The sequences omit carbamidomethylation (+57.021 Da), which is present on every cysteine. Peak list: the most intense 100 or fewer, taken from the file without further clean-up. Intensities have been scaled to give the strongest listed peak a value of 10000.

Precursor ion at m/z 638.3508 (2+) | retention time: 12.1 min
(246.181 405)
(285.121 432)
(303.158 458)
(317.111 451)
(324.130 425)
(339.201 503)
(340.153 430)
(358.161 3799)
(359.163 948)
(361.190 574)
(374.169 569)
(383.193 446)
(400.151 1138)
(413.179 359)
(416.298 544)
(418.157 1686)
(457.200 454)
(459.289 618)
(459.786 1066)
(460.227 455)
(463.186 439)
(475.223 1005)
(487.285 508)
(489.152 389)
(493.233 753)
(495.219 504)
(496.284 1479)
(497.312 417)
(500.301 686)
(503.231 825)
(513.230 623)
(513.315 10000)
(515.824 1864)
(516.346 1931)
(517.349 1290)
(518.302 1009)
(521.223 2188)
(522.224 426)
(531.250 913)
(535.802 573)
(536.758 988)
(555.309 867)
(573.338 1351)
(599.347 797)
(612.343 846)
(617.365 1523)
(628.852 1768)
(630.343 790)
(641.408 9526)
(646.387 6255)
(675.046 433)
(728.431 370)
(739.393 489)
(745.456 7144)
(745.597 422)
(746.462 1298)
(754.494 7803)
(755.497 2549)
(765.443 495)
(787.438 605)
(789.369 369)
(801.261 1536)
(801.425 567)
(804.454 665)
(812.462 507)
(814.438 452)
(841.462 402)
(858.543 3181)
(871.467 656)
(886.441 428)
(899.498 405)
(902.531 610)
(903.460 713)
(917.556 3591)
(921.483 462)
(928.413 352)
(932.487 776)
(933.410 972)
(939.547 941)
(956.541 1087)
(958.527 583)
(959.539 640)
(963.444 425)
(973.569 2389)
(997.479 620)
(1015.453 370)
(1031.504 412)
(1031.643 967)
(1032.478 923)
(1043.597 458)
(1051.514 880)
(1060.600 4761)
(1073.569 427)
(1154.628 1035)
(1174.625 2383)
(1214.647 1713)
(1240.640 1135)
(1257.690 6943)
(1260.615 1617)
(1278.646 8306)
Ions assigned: 416.298 is y3 +LRK, 646.387 is y5 +ET, 745.456 is y6 +V, 858.543 is y7 +I, 973.569 is y8 +D, 487.285 is y8^2+, 1060.600 is y9 +S, 418.157 is b4, 728.431 is y6-NH3, 956.541 is y8-NH3, 285.121 is b3-H2O, 400.151 is b4-H2O, 513.230 is b5-H2O, 317.111 is internal NSD, 746.462 is y6 13C
Shortlist:
  TNSDIVETLRK [99%]
Modified residues: none; Molecular formula: C53H94N16O20; Calculated monoisotopic mass: 1274.6830 Da; Error: +3.1 ppm; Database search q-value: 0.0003; Precursor neutral mass: 1274.687 Da

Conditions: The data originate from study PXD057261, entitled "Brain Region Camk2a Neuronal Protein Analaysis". Source species: Mus musculus. Recorded for this sample: extract: BONCAT-labelled protein enrichment (DBCO beads). The protease here was trypsin. Acquisition instrument: timsTOF Pro.